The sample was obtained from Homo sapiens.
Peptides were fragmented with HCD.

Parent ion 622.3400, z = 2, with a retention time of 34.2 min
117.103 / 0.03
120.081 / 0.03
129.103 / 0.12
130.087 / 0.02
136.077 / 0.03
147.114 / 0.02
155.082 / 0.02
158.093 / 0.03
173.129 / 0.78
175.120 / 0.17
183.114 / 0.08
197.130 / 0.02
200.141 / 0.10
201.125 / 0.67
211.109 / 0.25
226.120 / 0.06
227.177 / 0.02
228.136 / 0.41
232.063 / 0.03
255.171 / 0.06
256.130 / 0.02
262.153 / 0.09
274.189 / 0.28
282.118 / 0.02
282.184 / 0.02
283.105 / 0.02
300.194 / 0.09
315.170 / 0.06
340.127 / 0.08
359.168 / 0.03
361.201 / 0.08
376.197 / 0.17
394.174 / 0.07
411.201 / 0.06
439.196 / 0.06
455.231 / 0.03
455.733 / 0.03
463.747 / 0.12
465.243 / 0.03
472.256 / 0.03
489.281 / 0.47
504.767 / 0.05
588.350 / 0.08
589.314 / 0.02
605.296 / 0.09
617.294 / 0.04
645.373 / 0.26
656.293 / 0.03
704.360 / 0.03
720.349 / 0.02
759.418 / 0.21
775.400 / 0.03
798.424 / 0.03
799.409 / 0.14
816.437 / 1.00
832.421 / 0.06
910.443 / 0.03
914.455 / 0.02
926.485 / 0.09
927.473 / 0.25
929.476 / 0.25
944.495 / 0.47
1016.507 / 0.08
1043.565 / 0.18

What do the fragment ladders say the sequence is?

With a charge of 2+, the precursor at m/z 622.3400 amounts to 1242.665 Da as a neutral molecule.

y series, C-terminal end first, starting from the mass of water plus a proton (19.018):
y1 175.120: +156.102 = R
y2 262.153: +87.033 = S
y3 376.197: +114.044 = N
y4 489.281: +113.084 = L/I
y5 588.350: +99.069 = V
y6 645.373: +57.023 = G
y7 759.418: +114.045 = N
y8 816.437: +57.019 = G
y9 944.495: +128.058 = Q
y10 1043.565: +99.070 = V
What is left from the last y ion to MH+: 200.11 = possibly L/I + S, or T + V (order not shown)

b-ion ladder, read starting at the N-terminus, from a single proton (1.007):
b2 201.125: +200.118 = possibly L/I + S, or T + V (order not shown)
b3 300.194: +99.069 = V

Result: {200.118}VQGNGVLNSR, incomplete where a mass is shown. Any L could be I.

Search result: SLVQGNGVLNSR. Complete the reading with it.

200.118 = SL (calculated 200.116)
The peptide's calculated mass is 1242.668 Da.

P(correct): 0.90
Labelled peaks:
m/z 175.120: y1
m/z 262.153: y2
m/z 376.197: y3
m/z 489.281: y4
m/z 588.350: y5
m/z 645.373: y6
m/z 759.418: y7
m/z 816.437: y8
m/z 944.495: y9
m/z 1043.565: y10
m/z 201.125: b2
m/z 300.194: b3
m/z 158.093: y1-NH3
m/z 359.168: y3-NH3
m/z 472.256: y4-NH3
m/z 798.424: y8-H2O
m/z 799.409: y8-NH3
m/z 926.485: y9-H2O
m/z 927.473: y9-NH3
m/z 463.747: y9-H2O^2
m/z 183.114: b2-H2O
m/z 282.184: b3-H2O
m/z 173.129: a2
m/z 200.141: internal VQ-CO
m/z 228.136: internal VQ
m/z 315.170: internal LNS